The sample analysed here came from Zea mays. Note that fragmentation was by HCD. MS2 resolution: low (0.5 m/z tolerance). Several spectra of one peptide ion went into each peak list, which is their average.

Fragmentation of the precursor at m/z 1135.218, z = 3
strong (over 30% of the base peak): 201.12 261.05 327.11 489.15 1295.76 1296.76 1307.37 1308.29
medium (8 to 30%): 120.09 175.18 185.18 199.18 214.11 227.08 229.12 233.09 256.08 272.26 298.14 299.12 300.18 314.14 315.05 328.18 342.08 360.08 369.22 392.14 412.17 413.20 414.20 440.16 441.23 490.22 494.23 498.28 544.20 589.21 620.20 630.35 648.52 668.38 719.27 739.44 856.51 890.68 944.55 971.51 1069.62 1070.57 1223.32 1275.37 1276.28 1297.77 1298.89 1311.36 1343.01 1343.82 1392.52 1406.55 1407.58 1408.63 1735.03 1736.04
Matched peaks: y26++ 1307.37; b4 489.15; a2 201.12; b2 229.12; b3 360.08; y27++ 1343.01; b5 620.20; y4 498.28; b3-H2O 342.08; y9 971.51; b6 719.27; b4 M+1 490.22; y6 668.38; y7 739.44; b12++ 630.35; y28++ 1392.52
Putative IDs:
1. DIMEMVAPAGPM[+15.9949]YQ[+0.9840]AGTLSGNPLAMTAGIHTLK (confidence 0.45)
2. DIMEMVAPAGPM[+15.9949]YQAGTLSGN[+0.9840]PLAMTAGIHTLK (confidence 0.35)
3. DIMEMVAPAGPMYQ[+0.9840]AGTLSGNPLAM[+15.9949]TAGIHTLK (confidence 0.10)